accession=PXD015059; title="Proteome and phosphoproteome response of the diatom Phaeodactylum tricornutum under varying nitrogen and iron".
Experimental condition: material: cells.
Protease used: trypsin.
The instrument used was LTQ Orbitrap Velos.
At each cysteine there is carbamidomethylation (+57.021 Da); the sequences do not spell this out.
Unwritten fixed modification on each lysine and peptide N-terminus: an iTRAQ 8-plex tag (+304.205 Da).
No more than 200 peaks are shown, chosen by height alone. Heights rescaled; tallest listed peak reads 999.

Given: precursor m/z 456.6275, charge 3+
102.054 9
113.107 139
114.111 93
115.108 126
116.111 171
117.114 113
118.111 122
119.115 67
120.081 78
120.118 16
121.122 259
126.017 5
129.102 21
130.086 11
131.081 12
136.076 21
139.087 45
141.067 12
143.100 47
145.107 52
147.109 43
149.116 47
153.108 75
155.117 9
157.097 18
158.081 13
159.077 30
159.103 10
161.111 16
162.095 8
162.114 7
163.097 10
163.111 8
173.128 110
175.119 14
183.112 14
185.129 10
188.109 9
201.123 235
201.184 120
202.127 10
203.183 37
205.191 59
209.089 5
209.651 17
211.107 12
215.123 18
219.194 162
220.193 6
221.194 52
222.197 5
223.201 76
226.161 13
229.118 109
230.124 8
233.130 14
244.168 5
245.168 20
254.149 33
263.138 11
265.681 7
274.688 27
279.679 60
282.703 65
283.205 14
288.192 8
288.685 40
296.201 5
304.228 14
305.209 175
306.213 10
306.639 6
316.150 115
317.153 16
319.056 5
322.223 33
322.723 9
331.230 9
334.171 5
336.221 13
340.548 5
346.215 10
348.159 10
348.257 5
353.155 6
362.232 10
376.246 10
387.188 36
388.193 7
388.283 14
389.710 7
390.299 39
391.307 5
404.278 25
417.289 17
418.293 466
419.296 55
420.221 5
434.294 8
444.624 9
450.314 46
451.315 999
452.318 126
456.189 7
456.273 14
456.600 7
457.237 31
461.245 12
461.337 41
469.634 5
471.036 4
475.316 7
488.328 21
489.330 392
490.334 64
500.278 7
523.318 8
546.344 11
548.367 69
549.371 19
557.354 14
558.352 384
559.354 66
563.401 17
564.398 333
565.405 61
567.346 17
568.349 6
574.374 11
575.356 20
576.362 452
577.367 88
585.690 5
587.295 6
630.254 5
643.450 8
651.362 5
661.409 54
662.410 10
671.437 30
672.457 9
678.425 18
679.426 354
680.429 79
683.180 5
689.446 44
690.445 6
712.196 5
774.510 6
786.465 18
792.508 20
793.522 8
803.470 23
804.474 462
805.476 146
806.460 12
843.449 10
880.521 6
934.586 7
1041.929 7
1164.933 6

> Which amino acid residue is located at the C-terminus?
Lysine, written K.

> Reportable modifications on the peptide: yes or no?
No modifications to list.

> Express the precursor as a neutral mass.
Neutral mass: 1366.861 Da; formula: (m/z − 1.00728) × 3.

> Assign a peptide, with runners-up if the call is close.
1. LASLDLK	secure, 99%

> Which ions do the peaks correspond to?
[(113.107, "reporter"), (114.111, "reporter"), (115.108, "reporter"), (116.111, "reporter"), (117.114, "reporter"), (118.111, "reporter"), (119.115, "reporter"), (120.118, "reporter"), (121.122, "reporter"), (131.081, "int. AS-CO"), (159.077, "int. AS"), (173.128, "int. SL-CO"), (183.112, "int. SL-H2O"), (201.123, "int. SL"), (202.127, "int. SL M+1"), (226.161, "y1²⁺"), (229.118, "int. LD"), (230.124, "int. LD M+1"), (282.703, "y2²⁺"), (283.205, "y2²⁺ M+1"), (305.209, "intact tag"), (306.213, "intact tag M+1"), (316.150, "int. SLD"), (317.153, "int. SLD M+1"), (387.188, "int. ASLD"), (388.193, "int. ASLD M+1"), (390.299, "a1"), (418.293, "b1"), (419.296, "b1 M+1"), (451.315, "y1"), (452.318, "y1 M+1"), (461.337, "a2"), (489.330, "b2"), (490.334, "b2 M+1"), (548.367, "a3"), (549.371, "a3 M+1"), (558.352, "b3-H2O"), (559.354, "b3-H2O M+1"), (564.398, "y2"), (565.405, "y2 M+1"), (576.362, "b3"), (577.367, "b3 M+1"), (661.409, "y3-H2O"), (662.410, "y3-H2O M+1"), (671.437, "b4-H2O"), (679.426, "y3"), (680.429, "y3 M+1"), (689.446, "b4"), (690.445, "b4 M+1"), (786.465, "b5-H2O"), (792.508, "y4"), (804.474, "b5"), (805.476, "b5 M+1")]

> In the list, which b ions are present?
b1, b2, b3, b4 and b5.